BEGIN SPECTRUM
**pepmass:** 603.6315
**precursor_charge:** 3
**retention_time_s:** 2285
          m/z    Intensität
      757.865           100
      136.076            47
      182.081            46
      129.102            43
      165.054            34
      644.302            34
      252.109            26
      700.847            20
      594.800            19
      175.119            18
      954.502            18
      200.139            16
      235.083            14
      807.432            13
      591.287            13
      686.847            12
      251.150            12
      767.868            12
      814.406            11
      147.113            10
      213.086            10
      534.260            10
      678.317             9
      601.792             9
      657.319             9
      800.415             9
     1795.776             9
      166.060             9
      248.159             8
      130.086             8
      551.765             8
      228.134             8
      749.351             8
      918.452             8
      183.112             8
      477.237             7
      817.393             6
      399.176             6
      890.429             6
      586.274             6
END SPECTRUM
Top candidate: SPQHFHRPDQGINIY
Reliability: 0.90
Error: -1.5 ppm
Share of listed intensity explained: 46%
Bonds covered: 6 of 14
Cleavage: one end was not made by the enzyme
Fragment matches: 136.076 (imm Y), 182.081 (y1), 200.139 (internal-IN-CO), 213.086 (internal-PD), 228.134 (internal-IN), 551.765 (b9²⁺), 644.302 (b11²⁺), 700.847 (b12²⁺), 749.351 (b13-NH3²⁺), 757.865 (b13²⁺), 814.406 (b14²⁺), 890.429 (b7)

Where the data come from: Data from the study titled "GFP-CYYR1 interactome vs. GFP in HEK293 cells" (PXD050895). The sample was taken from Homo sapiens. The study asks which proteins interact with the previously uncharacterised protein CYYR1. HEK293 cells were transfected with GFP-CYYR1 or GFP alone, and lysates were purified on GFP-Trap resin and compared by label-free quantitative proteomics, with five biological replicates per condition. Sample conditions: strain: HEK293; material: cell lysate; extract: GFP-Trap affinity pull-down. Proteolysis was carried out with trypsin. Fragmentation was carried out by HCD, with Q Exactive HF-X as the instrument.